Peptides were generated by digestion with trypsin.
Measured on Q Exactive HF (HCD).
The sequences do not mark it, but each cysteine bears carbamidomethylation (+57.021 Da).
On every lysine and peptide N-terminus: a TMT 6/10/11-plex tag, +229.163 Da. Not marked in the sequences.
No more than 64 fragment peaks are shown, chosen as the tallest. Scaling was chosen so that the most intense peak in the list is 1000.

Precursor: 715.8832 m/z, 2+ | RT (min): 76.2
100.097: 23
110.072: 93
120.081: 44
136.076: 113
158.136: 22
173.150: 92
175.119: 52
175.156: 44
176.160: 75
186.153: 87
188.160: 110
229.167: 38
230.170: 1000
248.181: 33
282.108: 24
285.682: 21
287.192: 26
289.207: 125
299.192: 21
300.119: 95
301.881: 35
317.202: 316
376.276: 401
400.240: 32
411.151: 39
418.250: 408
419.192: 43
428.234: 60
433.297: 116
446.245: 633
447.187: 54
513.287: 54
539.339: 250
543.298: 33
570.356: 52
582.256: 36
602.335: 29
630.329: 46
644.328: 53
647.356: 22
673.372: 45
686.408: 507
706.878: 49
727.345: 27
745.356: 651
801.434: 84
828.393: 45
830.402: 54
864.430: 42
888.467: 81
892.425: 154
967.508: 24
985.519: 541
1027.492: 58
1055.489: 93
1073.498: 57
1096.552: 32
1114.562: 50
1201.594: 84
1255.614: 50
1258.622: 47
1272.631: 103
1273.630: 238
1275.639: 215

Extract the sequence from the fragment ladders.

The precursor ion (m/z 715.8832, charge 2+) has a neutral mass of 1429.752 Da.

From a start of water plus a proton (19.018), the y ions read from the C-terminal end:
y1 376.276: +357.258 = K(+229.16)
y2 539.339: +163.063 = Y
y3 686.408: +147.069 = F
y4 801.434: +115.026 = D
y5 888.467: +87.033 = S
y6 985.519: +97.052 = P
y7 1114.562: +129.043 = E
Interval from the last y ion to the full peptide (MH+): 316.20 = S with the terminal +229.16

b ladder, starting at 1.007 for a proton, read from the N-terminus:
b1 317.202: +316.195 = S with the terminal +229.16
b2 446.245: +129.043 = E
b3 543.298: +97.053 = P
b4 630.329: +87.031 = S
b5 745.356: +115.027 = D
b6 892.425: +147.069 = F
b7 1055.489: +163.064 = Y
Last b -> MH+ - H2O (whole peptide): 357.26 = K(+229.16)

Peptide match SEPSDFYK; calc. mass 1429.749 Da.

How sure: 99%
Marked peaks:
376.28: y1
539.34: y2
686.41: y3
801.43: y4
888.47: y5
985.52: y6
1114.56: y7
317.20: b1
446.25: b2
543.30: b3
630.33: b4
745.36: b5
892.43: b6
1055.49: b7
967.51: y6-18
1096.55: y7-18
428.23: b2-18
727.35: b5-18
289.21: a1
418.25: a2
602.34: a4
864.43: a6
1027.49: a7
706.88: precursor-18^2
282.11: PSD-18 internal
300.12: PSD internal
447.19: PSDF internal
120.08: F immonium
136.08: Y immonium
230.17: whole tag